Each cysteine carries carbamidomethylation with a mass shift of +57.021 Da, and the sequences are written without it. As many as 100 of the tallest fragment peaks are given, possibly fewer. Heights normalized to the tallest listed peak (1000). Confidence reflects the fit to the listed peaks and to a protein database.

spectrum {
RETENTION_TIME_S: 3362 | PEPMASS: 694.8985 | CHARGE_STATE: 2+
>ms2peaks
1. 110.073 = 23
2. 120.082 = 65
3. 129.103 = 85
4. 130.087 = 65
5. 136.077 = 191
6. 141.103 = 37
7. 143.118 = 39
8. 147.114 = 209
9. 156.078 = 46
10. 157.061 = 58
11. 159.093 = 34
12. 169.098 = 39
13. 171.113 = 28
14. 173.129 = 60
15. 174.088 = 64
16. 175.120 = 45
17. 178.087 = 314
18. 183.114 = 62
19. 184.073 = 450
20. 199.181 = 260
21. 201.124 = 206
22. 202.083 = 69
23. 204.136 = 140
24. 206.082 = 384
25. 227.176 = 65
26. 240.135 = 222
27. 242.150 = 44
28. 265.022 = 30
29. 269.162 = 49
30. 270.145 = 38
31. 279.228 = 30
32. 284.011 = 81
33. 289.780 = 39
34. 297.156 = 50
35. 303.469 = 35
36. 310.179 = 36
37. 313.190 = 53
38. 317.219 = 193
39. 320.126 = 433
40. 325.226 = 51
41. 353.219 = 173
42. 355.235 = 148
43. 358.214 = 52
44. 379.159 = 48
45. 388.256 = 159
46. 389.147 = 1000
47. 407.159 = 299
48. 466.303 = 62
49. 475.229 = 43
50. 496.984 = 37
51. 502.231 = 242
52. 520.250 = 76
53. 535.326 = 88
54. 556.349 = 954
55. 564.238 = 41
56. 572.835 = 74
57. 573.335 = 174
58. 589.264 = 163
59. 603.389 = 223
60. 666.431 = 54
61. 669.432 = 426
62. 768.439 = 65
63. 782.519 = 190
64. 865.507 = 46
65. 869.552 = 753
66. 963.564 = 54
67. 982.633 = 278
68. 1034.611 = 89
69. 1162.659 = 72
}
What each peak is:
389.147  b3-H2O
556.349  y6
869.552  y9
184.073  internal NS-H2O
320.126  b2
669.432  y7
206.082  b1
178.087  a1
407.159  b3
982.633  y10
199.181  internal IL-CO
502.231  b4-H2O
240.135  internal PAA
147.114  y1
201.124  internal SL
317.219  y3
136.077  Imm-Y
782.519  y8
353.219  internal LPAA
589.264  b5-H2O
388.256  y4
204.136  y2
129.103  y1-H2O
202.083  internal NS
130.087  y1-NH3
227.176  internal IL
174.088  internal NS-CO
183.114  internal SL-H2O
173.129  internal SL-CO
313.190  internal AALG
379.159  a3
242.150  internal ALG
169.098  internal PA
143.118  internal LG-CO
141.103  internal PA-CO
171.113  internal LG
Potential peptides:
1) [+42.0106]-YNSLSILPAALGK (0.99)
Theoretical neutral mass: 1387.7711 Da
Mass error: +8.2 ppm
Cleavages seen: 11 of 12
Protein: Prostamide/prostaglandin F synthase (PRXL2B, Q8TBF2)
Species: Homo sapiens

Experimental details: Sample species: Homo sapiens. The peptides result from digestion with trypsin. The data were collected using HCD fragmentation.